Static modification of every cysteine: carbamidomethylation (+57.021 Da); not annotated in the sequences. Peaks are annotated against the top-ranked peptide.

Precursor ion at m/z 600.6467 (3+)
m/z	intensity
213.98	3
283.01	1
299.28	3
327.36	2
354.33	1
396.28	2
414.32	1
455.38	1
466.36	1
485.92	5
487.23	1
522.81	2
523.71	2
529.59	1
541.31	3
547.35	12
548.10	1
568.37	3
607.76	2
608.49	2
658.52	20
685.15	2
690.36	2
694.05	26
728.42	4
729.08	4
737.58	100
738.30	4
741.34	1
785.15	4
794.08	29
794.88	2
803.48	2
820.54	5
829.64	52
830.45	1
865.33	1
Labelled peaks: 522.81: y9++; 658.52: y12++ +TGL; 694.05: y13++ +A; 737.58: y14++ +S; 794.08: y15++ +L; 829.64: y16++ +A; 685.15: y13-H2O++; 785.15: y15-H2O++; 820.54: y16-H2O++; 568.37: b7-H2O; 299.28: a4
Interpretation: AAALSATGLAAVLSHMCR, very high
PTMs: only the fixed ones
Monoisotopic mass: 1798.9182 Da
Backbone bonds with an ion: 6 of 17
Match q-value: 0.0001
Protein match: hexokinase (HK3, A0A8V0Y5M6)
Measured neutral mass: 1798.918 Da
Order not shown by the fragments: T7-L9, A10-R18

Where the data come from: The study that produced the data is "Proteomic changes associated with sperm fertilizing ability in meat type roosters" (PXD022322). Organism: Gallus gallus. Experimental condition: material: spermatozoa. The digesting enzyme was trypsin. Acquisition was done on LTQ Orbitrap Velos. Expect fragment mass errors of up to 0.5 m/z.